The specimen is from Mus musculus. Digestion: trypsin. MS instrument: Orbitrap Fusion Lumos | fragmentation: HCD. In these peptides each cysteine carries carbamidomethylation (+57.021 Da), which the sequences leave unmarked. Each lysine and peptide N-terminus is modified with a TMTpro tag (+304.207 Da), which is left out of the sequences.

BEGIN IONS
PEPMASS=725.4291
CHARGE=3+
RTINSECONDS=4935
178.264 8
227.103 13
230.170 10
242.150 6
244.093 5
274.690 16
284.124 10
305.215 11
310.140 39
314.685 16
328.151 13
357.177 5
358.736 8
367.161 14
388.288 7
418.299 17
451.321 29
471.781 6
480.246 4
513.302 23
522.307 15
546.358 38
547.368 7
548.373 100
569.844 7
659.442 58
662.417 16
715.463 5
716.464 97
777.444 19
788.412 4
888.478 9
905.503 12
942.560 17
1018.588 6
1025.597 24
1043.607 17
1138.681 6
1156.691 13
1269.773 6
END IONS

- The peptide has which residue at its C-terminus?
  Lysine, symbol K.

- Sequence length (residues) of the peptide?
  Its length is 14 residues.

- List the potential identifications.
  LQLGPETLLQDNPK
Reliability: very high

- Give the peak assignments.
  227.103,internal PE
242.150,internal QL
244.093,internal QD
274.690,y2²⁺
284.124,internal GPE
305.215,whole tag
310.140,internal PET-H2O
328.151,internal PET
357.177,internal LQD
418.299,b1
451.321,y1
546.358,b2
548.373,y2
659.442,b3
662.417,y3
716.464,b4
777.444,y4
888.478,y5-NH3
905.503,y5
942.560,b6
1018.588,y6
1025.597,b7-H2O
1043.607,b7
1138.681,b8-H2O
1156.691,b8
1269.773,b9